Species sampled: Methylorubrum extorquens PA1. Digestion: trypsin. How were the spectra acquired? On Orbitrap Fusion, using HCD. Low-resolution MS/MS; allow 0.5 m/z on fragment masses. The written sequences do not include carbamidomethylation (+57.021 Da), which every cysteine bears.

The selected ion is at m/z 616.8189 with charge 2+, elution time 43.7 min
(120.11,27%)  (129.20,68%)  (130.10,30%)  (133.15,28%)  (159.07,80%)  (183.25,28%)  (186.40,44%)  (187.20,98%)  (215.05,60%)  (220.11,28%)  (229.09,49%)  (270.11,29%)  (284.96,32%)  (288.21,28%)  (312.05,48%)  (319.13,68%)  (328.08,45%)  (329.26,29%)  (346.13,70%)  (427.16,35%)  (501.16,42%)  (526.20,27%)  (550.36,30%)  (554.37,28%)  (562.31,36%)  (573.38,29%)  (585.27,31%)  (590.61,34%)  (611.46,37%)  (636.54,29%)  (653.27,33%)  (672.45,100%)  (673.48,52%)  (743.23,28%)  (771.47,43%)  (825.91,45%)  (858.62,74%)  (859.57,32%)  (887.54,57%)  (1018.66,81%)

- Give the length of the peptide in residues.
  It has 11 residues.

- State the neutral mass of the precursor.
  Using (m/z − 1.00728) × 2, the mass is 1231.623 Da.

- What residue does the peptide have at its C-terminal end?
  That is glutamate (E).

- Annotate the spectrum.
    346.13 y3
  672.45 y6
  771.47 y7
  858.62 y8
  1018.66 y9
  215.05 b2
  887.54 b8
  187.20 a2
  673.48 y6 iso1
  859.57 y8 iso1

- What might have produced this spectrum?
  TLCSVGRIPTE - very high

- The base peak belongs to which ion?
  For m/z 672.45, the assignment is y6: the last 6 residues (GRIPTE), charge 1+.

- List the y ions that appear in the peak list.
  y3, y6, y7, y8 and y9.